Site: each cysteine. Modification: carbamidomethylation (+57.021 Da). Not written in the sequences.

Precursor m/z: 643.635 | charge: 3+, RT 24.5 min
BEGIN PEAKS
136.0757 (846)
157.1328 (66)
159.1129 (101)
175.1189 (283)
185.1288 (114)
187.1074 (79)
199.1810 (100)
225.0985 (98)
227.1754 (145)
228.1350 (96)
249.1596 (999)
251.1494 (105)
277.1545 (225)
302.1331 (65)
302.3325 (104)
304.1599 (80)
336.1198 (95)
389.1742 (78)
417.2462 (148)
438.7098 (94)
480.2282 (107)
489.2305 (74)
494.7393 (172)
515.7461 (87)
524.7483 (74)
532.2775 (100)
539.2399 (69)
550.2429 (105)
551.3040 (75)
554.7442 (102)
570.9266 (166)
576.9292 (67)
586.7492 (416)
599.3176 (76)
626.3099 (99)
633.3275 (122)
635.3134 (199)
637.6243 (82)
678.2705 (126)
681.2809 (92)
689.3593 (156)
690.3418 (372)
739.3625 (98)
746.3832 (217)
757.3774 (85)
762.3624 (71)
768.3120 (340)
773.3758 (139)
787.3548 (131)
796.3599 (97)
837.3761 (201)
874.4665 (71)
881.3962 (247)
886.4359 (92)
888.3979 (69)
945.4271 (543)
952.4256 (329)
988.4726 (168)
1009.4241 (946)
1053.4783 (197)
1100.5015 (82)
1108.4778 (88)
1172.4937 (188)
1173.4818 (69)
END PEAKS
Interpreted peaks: 175.1189 (y1 +R), 550.2429 (y4 +QCS), 681.2809 (y5 +M), 768.3120 (y6 +S), 881.3962 (y7 +I), 952.4256 (y8 +A), 1053.4783 (y9 +T), 796.3599 (y14++), 576.9292 (y15+++ +H), 739.3625 (b7), 438.7098 (b8++ +H), 489.2305 (b9++ +T), 524.7483 (b10++ +A), 690.3418 (b13++ +ISM), 787.3548 (y14-H2O++), 480.2282 (b9-H2O++), 515.7461 (b10-H2O++), 637.6243 (precursor-H2O+++)
Leading candidate: LSHGNVMHTAISMQCSR
Confidence: 99%
Calculated monoisotopic mass: 1927.8815 Da
Bonds covered: 10 of 16
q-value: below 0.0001
Precursor neutral mass: 1927.883 Da
Likely interfering peptide: IYGDM[Oxidation]GTDIER (2+, m/z 643.29): 277.1545 (b2), 304.1599 (y2), 417.2462 (y3), 837.3761 (y7), 1009.4241 (y9), 1172.4937 (y10)

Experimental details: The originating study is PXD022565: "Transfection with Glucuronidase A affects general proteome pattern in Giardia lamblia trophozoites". Taxonomy: Giardia duodenalis assemblage B. Recorded for this sample: strain: WBC6; material: trophozoites; genotype: wild type (untransfected); medium: modified TYI-S-33. Protease used: trypsin. Peptides were fragmented with HCD and the spectra were recorded on Q Exactive HF.